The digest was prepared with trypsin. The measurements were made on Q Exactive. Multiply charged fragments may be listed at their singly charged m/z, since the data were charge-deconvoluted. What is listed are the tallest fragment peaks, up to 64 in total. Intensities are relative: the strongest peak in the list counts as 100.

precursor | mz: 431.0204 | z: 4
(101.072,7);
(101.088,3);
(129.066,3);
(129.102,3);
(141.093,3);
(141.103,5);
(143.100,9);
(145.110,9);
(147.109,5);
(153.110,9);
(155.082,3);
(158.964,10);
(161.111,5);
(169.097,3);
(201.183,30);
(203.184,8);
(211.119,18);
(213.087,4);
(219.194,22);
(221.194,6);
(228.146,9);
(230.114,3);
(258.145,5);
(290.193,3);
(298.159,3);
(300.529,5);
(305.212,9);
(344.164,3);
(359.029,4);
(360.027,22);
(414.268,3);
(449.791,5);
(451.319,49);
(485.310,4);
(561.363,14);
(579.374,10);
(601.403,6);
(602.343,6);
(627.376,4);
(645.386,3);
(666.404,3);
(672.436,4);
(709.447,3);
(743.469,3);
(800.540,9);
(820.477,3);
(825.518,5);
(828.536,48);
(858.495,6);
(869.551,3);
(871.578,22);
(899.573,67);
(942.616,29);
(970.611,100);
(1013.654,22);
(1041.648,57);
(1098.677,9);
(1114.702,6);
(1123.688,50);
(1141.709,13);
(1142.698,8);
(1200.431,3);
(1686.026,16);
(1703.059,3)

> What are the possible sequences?
ARPAK[iTRAQ8plex]AAATQK[iTRAQ8plex]
Match probability: 99%
Alternatives: none close

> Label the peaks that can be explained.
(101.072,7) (immonium Q);
(101.088,3) (unknown);
(129.066,3) (unknown);
(129.102,3) (unknown);
(141.093,3) (unknown);
(141.103,5) (int(PA-CO));
(143.100,9) (unknown);
(145.110,9) (unknown);
(147.109,5) (unknown);
(153.110,9) (unknown);
(155.082,3) (unknown);
(158.964,10) (unknown);
(161.111,5) (unknown);
(169.097,3) (int(PA));
(201.183,30) (unknown);
(203.184,8) (unknown);
(211.119,18) (b2-NH3);
(213.087,4) (unknown);
(219.194,22) (unknown);
(221.194,6) (unknown);
(228.146,9) (b2);
(230.114,3) (int(TQ));
(258.145,5) (unknown);
(290.193,3) (y2++);
(298.159,3) (unknown);
(300.529,5) (b6+++);
(305.212,9) (tag ion);
(344.164,3) (unknown);
(359.029,4) (unknown);
(360.027,22) (unknown);
(414.268,3) (unknown);
(449.791,5) (unknown);
(451.319,49) (y1);
(485.310,4) (unknown);
(561.363,14) (y2-H2O);
(579.374,10) (y2);
(601.403,6) (int(PAK[iTRAQ8plex]));
(602.343,6) (unknown);
(627.376,4) (unknown);
(645.386,3) (unknown);
(666.404,3) (unknown);
(672.436,4) (int(PAK[iTRAQ8plex]A));
(709.447,3) (unknown);
(743.469,3) (int(PAK[iTRAQ8plex]AA));
(800.540,9) (a5);
(820.477,3) (unknown);
(825.518,5) (y10++);
(828.536,48) (b5);
(858.495,6) (unknown);
(869.551,3) (unknown);
(871.578,22) (a6);
(899.573,67) (b6);
(942.616,29) (a7);
(970.611,100) (b7);
(1013.654,22) (a8);
(1041.648,57) (b8);
(1098.677,9) (unknown);
(1114.702,6) (a9);
(1123.688,50) (unknown);
(1141.709,13) (unknown);
(1142.698,8) (b9);
(1200.431,3) (unknown);
(1686.026,16) (unknown);
(1703.059,3) (unknown)

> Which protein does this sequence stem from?
Fibrinogen beta chain (FGB, P02675), residues 73 to 83.

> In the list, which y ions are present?
y1, y2 and y10.